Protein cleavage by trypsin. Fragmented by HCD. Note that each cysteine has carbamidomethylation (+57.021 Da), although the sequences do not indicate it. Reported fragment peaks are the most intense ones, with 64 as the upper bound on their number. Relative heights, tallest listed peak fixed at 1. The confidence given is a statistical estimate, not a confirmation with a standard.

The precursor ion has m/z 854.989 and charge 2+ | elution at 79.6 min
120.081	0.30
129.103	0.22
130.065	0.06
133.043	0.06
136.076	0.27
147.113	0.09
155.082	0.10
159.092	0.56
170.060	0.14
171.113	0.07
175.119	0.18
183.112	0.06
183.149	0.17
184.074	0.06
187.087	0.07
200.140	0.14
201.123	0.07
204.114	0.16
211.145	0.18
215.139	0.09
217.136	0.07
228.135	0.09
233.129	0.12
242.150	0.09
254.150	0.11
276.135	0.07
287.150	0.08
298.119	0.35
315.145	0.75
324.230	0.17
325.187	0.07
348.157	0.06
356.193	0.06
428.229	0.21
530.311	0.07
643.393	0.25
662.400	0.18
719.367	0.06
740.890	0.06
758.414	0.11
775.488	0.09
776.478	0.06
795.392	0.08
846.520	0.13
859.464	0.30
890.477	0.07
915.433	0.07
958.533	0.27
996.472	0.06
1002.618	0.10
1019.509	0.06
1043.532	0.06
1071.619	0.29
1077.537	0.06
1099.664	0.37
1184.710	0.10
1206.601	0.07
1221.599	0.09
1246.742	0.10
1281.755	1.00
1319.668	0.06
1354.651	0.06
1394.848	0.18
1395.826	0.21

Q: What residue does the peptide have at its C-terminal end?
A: R, that is, arginine.

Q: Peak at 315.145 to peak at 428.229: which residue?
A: With a residue mass of 113.084, leucine or isoleucine (L/I) matches the gap of 113.084.

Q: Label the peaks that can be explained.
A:
immonium W	159.092
y1	175.119
internal VT-H2O	183.112
internal LP-CO	183.149
internal LN-CO	200.140
internal VT	201.123
internal LP	211.145
internal LN	228.135
internal QL	242.150
a2	287.150
b2-NH3	298.119
b2	315.145
internal LPI	324.230
internal NIQ	356.193
b3	428.229
y4	530.311
y5	643.393
y6	758.414
y7	859.464
y8	958.533
y9	1071.619
y10	1184.710
y11	1281.755
y12	1394.848

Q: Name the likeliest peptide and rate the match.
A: WQLPILVTDLNIQR, probability 99%

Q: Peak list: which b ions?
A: b2 and b3.

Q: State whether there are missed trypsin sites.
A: None.

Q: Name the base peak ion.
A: Peak at m/z 1281.755, assigned y11: the last 11 residues (PILVTDLNIQR), charge 1+.

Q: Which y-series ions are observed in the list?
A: y1, y4, y5, y6, y7, y8, y9, y10, y11 and y12.